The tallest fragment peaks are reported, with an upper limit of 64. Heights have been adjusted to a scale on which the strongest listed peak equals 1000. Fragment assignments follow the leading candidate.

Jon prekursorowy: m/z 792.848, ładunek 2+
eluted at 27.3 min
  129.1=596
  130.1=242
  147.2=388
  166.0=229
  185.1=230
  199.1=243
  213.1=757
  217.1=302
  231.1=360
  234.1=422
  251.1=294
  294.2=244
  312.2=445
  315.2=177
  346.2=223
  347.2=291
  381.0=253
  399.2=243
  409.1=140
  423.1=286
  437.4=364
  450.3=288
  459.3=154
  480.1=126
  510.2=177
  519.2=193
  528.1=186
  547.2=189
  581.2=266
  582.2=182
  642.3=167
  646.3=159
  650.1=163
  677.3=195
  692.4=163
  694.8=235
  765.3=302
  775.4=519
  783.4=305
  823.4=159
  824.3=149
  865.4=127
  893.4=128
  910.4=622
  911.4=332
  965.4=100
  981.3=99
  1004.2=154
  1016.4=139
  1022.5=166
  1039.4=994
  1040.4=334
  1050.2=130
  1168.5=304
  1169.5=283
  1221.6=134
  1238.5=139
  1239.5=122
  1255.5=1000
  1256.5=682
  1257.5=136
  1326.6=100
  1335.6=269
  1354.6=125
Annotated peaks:
129.1: y1-H2O
147.2: y1
213.1: b2-H2O
217.1: y2-NH3
231.1: b2
234.1: y2
312.2: b3-H2O
347.2: y3
399.2: b4-H2O
450.3: y4
528.1: b5-H2O
581.2: y5
783.4: prec-H2O++
823.4: y7
893.4: y8-NH3
910.4: y8
911.4: y8 isotope
1022.5: y9-NH3
1039.4: y9
1040.4: y9 isotope
1168.5: y10
1169.5: y10 isotope
1238.5: b11
1239.5: b11 isotope
1255.5: y11
1256.5: y11 isotope
1354.6: y12
Candidate peptides: {"ETVSEESNQMCLSK": "99%"}
Modifications: none

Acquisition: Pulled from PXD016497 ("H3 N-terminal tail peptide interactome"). Sample source (organism): Xenopus laevis. The proteins underwent trypsin digestion. Mass spectrometer Orbitrap Fusion, fragmentation HCD. Fragments were measured at unit resolution, so match them within 0.5 m/z.